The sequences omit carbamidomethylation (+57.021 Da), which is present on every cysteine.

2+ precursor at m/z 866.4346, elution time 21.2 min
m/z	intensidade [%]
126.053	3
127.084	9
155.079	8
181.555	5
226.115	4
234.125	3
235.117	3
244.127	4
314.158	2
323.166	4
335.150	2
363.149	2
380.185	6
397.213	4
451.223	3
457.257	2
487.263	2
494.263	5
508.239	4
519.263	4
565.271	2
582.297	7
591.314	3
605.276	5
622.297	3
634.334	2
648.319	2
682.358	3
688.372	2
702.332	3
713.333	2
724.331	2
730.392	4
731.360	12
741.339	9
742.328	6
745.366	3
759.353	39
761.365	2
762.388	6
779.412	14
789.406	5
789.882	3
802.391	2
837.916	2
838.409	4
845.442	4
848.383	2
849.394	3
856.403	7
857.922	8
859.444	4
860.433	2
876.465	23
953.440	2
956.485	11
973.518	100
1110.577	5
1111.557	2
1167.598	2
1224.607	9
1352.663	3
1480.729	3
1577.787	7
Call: GPPQQGGHPPPPQGRPQ (confidence 99%)
Calculated monoisotopic mass: 1730.8601 Da
Matched intensity: 79%
Bonds covered: 13 of 16
Residues the ladder does not order: P12-Q13, G14-R15, P16-Q17
Peak assignments: y9 = 973.518, b8 = 759.353, y8 = 876.465, y7 = 779.412, a8 = 731.360, y9-NH3 = 956.485, a2 = 127.084, b8-H2O = 741.339, y12 = 1224.607, b2 = 155.079, parent-NH3++ = 857.922, y15 = 1577.787, b9 = 856.403, y7-NH3 = 762.388, b8-NH3 = 742.328, b8++ = 380.185, y10 = 1110.577, y15++ = 789.406, b7-NH3 = 605.276, y2-H2O = 226.115, y8-NH3 = 859.444, b9-H2O = 838.409, y2 = 244.127, y6 = 682.358, y13 = 1352.663, internal HP = 235.117, y14 = 1480.729, b7 = 622.297, b3-H2O = 234.125, y16++ = 837.916, y11 = 1167.598, y9++ = 487.263, b6 = 565.271, b10 = 953.440, y4 = 457.257

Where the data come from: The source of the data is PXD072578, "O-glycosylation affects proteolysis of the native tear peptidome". The sample material stems from Homo sapiens. No enzymatic digestion preceded the measurement of these peptides. The instrument in this experiment was Orbitrap Eclipse; ions were fragmented by HCD.